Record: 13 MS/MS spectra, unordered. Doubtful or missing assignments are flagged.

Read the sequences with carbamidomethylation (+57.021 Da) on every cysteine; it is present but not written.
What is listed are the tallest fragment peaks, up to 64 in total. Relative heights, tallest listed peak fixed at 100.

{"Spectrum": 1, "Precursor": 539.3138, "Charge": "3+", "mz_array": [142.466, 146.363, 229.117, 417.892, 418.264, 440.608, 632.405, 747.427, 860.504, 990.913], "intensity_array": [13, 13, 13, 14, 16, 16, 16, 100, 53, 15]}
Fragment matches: 229.12 is internal LD, 418.26 is y4, 632.41 is y6, 747.43 is y7, 860.50 is y8
Match: LTTVQNVLDLTLTGK (highly likely, 90%)
Elemental formula: C71H126N18O24
Monoisotopic mass: 1614.9192 Da

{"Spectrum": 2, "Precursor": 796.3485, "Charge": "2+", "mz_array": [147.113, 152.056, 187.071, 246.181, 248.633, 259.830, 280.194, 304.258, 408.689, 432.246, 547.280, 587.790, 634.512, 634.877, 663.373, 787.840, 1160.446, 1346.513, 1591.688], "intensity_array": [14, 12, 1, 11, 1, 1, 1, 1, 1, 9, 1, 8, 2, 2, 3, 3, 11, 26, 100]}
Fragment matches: 147.11 is y1, 246.18 is y2, 432.25 is y4, 547.28 is y5, 587.79 is y10^2, 787.84 is parent-NH3^2, 1160.45 is b9, 1346.51 is b11, 1591.69 is parent
Match: (+42.01)-MEDNRVEEDGEVK (highly likely, 90%)
Elemental formula: C63H102N18O28S
Monoisotopic mass: 1590.6832 Da
Species: Caenorhabditis elegans

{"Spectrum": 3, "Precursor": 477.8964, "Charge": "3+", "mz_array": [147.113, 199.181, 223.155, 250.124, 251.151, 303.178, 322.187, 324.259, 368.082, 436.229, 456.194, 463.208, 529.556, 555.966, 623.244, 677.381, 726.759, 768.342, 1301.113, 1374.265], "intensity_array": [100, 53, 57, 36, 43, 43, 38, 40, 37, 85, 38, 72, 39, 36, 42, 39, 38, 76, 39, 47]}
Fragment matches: 147.11 is y1, 223.16 is a2, 251.15 is b2, 322.19 is b3, 436.23 is b4, 768.34 is y6
Match: HIANIDSEEFEK (highly likely, 90%)
Elemental formula: C62H94N16O23
Monoisotopic mass: 1430.6678 Da
Species: Caenorhabditis elegans

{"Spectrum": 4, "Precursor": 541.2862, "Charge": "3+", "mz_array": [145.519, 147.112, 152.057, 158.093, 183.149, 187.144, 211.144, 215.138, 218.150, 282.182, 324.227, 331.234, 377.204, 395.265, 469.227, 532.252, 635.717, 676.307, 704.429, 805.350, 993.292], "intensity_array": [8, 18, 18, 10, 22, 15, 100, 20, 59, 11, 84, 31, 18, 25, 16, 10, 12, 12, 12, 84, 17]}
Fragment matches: 147.11 is y1, 377.20 is y3, 532.25 is b4, 676.31 is b6, 805.35 is b7
Match: RYPDSGELTILTEK (highly likely, 90%)
Elemental formula: C71H116N18O25
Monoisotopic mass: 1620.8359 Da
Species: Caenorhabditis elegans

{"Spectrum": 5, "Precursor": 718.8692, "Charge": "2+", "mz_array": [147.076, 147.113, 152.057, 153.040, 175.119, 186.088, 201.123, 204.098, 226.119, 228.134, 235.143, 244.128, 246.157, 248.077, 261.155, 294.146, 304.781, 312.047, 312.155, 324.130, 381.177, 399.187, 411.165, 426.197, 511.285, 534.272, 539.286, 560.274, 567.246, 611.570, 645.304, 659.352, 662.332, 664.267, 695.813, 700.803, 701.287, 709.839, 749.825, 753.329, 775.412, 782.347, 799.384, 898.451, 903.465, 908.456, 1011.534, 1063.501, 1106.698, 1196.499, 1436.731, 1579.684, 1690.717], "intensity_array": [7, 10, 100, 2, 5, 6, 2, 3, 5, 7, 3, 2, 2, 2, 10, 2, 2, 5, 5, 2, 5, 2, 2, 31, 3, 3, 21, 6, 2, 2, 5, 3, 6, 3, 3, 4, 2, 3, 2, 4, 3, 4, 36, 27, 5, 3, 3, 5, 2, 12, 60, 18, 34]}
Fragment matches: 147.11 is y1, 244.13 is y2-NH3, 261.16 is y2, 294.15 is b3-H2O, 312.16 is b3, 426.20 is b4, 511.29 is a5, 534.27 is y4, 539.29 is b5, 645.30 is y5-NH3, 662.33 is y5, 775.41 is b7, 782.35 is y6-NH3, 799.38 is y6, 898.45 is y7, 903.47 is b8, 1011.53 is y8, 1063.50 is b9, 1436.73 is parent
Match: (-17.03)-QSLNIVHQCLNK (almost certain, 99%)
Elemental formula: C61H101N19O19S
Monoisotopic mass: 1435.7242 Da

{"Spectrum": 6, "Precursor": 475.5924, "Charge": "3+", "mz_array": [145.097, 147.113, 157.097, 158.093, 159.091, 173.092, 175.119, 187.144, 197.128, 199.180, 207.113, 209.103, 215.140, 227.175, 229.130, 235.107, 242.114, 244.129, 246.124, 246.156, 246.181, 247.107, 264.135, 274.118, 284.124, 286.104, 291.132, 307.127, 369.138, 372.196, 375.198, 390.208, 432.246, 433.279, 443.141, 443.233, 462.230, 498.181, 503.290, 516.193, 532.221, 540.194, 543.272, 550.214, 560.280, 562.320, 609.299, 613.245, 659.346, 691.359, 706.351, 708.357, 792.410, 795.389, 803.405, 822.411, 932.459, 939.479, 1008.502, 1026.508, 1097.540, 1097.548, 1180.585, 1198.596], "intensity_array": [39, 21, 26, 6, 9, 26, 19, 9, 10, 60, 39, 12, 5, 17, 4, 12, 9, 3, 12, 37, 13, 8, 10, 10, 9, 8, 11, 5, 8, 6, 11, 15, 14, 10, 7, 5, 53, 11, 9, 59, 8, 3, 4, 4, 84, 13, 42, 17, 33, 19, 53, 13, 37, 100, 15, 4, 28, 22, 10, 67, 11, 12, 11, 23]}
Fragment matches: 147.11 is y1, 199.18 is a2, 227.18 is b2, 433.28 is y4, 562.32 is y5, 691.36 is y6, 792.41 is y7, 939.48 is y8, 1008.50 is y9-H2O, 1026.51 is y9, 1097.55 is y10, 1180.59 is y11-H2O, 1198.60 is y11
Match: ILTASFTEESAKK (almost certain, 99%)
Elemental formula: C63H105N15O22
Monoisotopic mass: 1423.7559 Da
Species: Caenorhabditis elegans

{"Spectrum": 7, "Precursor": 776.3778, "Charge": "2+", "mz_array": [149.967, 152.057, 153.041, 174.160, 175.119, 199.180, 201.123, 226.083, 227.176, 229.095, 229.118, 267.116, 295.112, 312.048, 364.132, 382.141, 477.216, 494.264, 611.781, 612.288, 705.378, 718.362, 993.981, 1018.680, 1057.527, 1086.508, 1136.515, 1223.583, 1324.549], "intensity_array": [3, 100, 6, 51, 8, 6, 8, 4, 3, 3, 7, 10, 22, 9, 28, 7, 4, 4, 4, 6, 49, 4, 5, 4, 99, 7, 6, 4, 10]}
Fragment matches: 175.12 is y1, 267.12 is a2, 295.11 is b2, 364.13 is b3-H2O, 382.14 is b3, 477.22 is b4-H2O, 1057.53 is y9
Match: M(+15.99)FSIPEDQQLTAR (highly likely, 90%)
Elemental formula: C66H106N18O23S
Monoisotopic mass: 1550.7399 Da
Species: Caenorhabditis elegans

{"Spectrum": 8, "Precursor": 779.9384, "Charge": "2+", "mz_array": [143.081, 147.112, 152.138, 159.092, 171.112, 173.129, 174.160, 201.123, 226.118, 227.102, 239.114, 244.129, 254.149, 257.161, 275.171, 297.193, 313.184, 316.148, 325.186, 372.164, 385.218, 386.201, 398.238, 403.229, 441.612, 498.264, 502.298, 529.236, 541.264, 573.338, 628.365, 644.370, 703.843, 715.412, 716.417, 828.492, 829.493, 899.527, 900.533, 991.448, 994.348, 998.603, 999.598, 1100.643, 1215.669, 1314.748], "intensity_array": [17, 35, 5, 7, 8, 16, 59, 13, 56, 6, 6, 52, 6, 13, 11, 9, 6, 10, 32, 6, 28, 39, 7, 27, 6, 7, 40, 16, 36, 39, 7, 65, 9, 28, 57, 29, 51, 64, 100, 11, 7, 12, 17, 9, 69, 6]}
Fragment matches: none
Match: no peptide assigned

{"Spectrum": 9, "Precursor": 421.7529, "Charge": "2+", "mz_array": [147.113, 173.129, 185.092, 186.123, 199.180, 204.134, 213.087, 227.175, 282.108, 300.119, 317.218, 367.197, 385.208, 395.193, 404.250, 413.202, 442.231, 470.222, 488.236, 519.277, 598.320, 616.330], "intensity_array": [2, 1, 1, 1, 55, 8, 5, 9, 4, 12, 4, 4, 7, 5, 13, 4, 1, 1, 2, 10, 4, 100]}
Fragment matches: 147.11 is y1, 185.09 is internal PD-CO, 186.12 is y2-H2O, 199.18 is a2, 204.13 is y2, 213.09 is internal PD, 227.18 is b2, 282.11 is internal PDS-H2O, 300.12 is internal PDS, 317.22 is y3, 404.25 is y4, 413.20 is internal IPDS, 470.22 is internal PDSIG, 519.28 is y5, 598.32 is y6-H2O, 616.33 is y6
Match: LIPDSIGK (almost certain, 99%)
Elemental formula: C38H67N9O12
Monoisotopic mass: 841.4909 Da
Species: Caenorhabditis elegans

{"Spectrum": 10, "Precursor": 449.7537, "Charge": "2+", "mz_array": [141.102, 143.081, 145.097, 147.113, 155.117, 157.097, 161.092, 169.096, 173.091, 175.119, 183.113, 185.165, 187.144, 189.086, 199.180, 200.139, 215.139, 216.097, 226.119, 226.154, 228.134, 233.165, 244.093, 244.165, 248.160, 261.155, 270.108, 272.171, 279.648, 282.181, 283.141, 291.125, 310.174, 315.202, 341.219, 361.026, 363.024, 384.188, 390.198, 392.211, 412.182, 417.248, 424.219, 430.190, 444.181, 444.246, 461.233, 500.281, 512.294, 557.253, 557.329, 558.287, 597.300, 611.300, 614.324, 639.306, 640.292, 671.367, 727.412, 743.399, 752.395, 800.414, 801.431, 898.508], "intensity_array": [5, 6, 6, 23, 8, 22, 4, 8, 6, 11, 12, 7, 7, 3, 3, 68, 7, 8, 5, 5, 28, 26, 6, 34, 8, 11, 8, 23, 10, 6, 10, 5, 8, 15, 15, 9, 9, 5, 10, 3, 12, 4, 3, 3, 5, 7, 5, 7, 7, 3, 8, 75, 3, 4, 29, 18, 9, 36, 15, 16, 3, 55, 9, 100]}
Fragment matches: 147.11 is y1, 200.14 is a2, 228.13 is b2, 279.65 is y5^2, 282.18 is internal LPA, 283.14 is internal PAN, 341.22 is b3, 390.20 is y3, 412.18 is internal PANE, 461.23 is y4, 558.29 is y5, 671.37 is y6, 752.40 is b7
Match: NLLPANEK (more likely than not, 75%)

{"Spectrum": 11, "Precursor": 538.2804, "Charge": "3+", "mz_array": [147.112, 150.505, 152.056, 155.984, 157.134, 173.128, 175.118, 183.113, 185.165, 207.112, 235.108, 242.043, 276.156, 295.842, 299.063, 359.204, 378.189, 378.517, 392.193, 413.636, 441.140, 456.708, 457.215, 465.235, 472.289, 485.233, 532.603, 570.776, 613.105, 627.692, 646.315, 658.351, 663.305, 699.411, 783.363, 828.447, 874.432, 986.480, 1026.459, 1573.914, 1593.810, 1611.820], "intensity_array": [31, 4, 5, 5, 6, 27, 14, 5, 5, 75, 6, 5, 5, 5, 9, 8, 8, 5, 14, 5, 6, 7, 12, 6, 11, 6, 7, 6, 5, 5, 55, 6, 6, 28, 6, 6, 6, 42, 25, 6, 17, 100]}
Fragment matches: none
Match: unknown

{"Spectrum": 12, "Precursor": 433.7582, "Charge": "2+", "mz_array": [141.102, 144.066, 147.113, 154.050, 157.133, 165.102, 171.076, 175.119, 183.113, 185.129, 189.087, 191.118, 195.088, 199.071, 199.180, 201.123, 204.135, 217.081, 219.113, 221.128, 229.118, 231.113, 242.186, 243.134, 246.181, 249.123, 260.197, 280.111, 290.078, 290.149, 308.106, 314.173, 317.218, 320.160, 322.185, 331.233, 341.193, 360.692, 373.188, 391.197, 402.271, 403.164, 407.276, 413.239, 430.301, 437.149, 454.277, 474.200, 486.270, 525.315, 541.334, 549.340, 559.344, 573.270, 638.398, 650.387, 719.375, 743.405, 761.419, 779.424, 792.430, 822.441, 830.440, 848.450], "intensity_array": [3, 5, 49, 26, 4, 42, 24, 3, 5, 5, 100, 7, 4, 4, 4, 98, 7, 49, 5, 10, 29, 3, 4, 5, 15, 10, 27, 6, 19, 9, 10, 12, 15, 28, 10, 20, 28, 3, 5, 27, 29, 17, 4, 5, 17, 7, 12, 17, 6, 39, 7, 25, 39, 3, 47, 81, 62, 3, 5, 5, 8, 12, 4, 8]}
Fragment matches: 147.11 is y1, 201.12 is a2, 204.14 is y2, 229.12 is b2, 322.19 is internal ALH, 341.19 is y3, 413.24 is b4, 454.28 is y4, 525.32 is y5, 638.40 is y6
Match: DLLALHGK (highly likely, 90%)
Elemental formula: C39H67N11O11
Monoisotopic mass: 865.5022 Da
Species: Caenorhabditis elegans

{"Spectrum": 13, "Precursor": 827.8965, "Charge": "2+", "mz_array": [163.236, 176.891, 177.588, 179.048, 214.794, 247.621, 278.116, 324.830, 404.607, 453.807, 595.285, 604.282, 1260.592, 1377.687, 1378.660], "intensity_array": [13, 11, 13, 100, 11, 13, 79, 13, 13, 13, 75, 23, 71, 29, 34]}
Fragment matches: 179.05 is y1, 278.12 is y2, 595.29 is b11-H2O^2, 604.28 is b11^2, 1260.59 is b12-H2O, 1377.69 is b13
Match: RPSFSSQTSQTAVVC (about even, 60%)

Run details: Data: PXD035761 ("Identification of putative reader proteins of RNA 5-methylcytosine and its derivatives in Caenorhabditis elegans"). The biological source of the sample is Caenorhabditis elegans. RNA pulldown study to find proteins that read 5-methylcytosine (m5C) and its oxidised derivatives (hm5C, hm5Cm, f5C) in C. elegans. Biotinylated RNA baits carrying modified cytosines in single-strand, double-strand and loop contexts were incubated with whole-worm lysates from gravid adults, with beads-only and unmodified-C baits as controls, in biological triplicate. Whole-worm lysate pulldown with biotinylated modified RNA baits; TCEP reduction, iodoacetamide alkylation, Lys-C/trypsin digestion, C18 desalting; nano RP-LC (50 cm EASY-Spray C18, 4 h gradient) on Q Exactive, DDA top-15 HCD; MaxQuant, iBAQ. Protein digestion was performed with trypsin. The data come from Q Exactive. Peaks come from MaxQuant's processed lists, in which most multiply charged fragments are given as 1+.